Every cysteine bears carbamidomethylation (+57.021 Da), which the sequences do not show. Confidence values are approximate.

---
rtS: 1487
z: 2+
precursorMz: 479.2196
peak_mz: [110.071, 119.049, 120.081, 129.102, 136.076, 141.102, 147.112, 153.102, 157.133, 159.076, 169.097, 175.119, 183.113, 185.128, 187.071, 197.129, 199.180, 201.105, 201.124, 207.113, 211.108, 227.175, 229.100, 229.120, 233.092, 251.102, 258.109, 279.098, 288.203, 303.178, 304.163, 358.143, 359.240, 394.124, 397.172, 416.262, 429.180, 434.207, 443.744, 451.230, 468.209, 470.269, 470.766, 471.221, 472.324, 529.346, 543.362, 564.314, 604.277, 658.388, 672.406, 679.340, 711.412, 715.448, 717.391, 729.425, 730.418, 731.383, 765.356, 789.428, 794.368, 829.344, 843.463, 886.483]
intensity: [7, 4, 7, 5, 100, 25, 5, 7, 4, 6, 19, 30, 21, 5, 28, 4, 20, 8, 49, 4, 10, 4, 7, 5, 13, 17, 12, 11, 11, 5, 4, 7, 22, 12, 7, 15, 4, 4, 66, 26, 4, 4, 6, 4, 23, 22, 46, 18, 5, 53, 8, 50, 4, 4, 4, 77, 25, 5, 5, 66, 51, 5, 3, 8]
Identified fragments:
175.119: y1 +R
304.163: y2 +E
451.230: y3 +F
564.314: y4 +I
679.340: y5 +D
794.368: y6 +D
279.098: b2 +YD
394.124: b3 +D
434.207: y3-17
251.102: a2
120.081: immonium F
136.076: immonium Y
First choice: YDDIFER (0.99)
PTMs: none | Chemical formula: C43H60N10O15 | Share of listed intensity explained: 29% | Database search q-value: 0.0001 | Measured neutral mass: 956.425 Da | Order not shown by the fragments: none
Likely also present: APMEILQR [z=2] - b2 169.097, y2 303.178, y3 416.262, b4 429.180, y4 529.346, y5 658.388, y6 789.428, y7 886.483

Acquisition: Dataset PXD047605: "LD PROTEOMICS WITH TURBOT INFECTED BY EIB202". The sample was prepared from Scophthalmus maximus. Sample conditions: material: liver lipid droplets; time: 48 hours post-injection; treatment: PBS injection (control). The protein sample was treated with trypsin for digestion. For these measurements the instrument was Q Exactive HF and fragmentation was done by HCD.